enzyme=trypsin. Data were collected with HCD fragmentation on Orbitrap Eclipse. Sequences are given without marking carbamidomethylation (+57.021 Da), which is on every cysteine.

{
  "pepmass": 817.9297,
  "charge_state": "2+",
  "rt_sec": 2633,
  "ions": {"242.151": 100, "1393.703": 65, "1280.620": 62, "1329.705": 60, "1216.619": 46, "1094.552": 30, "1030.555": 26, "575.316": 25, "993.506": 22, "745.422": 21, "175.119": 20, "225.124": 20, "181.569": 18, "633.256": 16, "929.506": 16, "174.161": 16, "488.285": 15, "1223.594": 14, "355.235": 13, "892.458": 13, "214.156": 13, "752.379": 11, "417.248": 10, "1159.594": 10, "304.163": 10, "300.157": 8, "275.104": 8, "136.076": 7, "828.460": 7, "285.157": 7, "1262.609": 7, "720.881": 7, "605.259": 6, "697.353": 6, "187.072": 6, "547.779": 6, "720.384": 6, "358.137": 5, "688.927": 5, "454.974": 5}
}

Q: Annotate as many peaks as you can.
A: 175.119 is y1 | 187.072 is int GE | 214.156 is a2 | 225.124 is b2-NH3 | 242.151 is b2 | 300.157 is int LGE | 304.163 is y2 | 355.235 is b3 | 417.248 is y3 | 488.285 is y4 | 547.779 is y9^2+ | 575.316 is y5 | 697.353 is y12^2+ | 745.422 is y6 | 752.379 is y13-H2O^2+ | 828.460 is y7-CH4SO | 892.458 is y7 | 929.506 is y8-CH4SO | 993.506 is y8 | 1030.555 is y9-CH4SO | 1094.552 is y9 | 1159.594 is y10-CH4SO | 1216.619 is y11-CH4SO | 1223.594 is y10 | 1262.609 is y11-H2O | 1280.620 is y11 | 1329.705 is y12-CH4SO | 1393.703 is y12

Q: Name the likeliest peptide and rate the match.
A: IQLGETTM(+15.99)K(+42.01)SALER (almost certain)

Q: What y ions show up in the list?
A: y1, y2, y3, y4, y5, y6, y7, y8, y9, y10, y11 and y12.